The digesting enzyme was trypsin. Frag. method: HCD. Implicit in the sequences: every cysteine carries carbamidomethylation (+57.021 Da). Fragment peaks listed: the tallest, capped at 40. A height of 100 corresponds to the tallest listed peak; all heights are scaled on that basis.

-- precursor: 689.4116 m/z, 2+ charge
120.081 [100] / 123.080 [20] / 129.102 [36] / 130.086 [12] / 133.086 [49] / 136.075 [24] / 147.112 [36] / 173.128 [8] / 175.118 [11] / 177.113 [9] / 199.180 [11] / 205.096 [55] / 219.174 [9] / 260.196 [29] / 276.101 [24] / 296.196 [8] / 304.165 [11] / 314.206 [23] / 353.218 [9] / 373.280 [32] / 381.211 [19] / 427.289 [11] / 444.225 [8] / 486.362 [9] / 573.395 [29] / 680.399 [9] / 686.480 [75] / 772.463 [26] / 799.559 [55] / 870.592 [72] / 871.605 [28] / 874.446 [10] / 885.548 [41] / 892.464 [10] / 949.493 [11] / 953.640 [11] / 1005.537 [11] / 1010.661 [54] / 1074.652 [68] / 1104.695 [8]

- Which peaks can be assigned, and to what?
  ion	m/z
y1 +K	147.112
y2 +L	260.196
y3 +L	373.280
y4 +L	486.362
y5 +S	573.395
y6 +L	686.480
y7 +I	799.559
y8 +A	870.592
y10 +GM(ox)	1074.652
b2 +FG	205.096
b3 +V	304.165
b9	892.464
b10 +L	1005.537
y1-H2O	129.102
y1-NH3	130.086
y8-NH3 2+	427.289
y9-CH4SO	953.640
y10-CH4SO	1010.661
b5-CH4SO	444.225
b9-H2O	874.446
precursor-H2O 2+	680.399
int GM(ox)A	276.101
int ILS-H2O	296.196
int ILS	314.206
F immonium	120.081

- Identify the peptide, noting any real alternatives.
  FGVGM(ox)AILSLLLK
Conf.: 99%

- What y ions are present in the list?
  y1, y2, y3, y4, y5, y6, y7, y8 and y10.

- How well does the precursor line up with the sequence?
  Calc. m/z 689.4123, error -1.1 ppm.

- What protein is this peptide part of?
  Type-1 angiotensin II receptor-associated protein (AGTRAP, Q6RW13), residues 87 to 99.

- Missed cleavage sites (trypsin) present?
  It has none.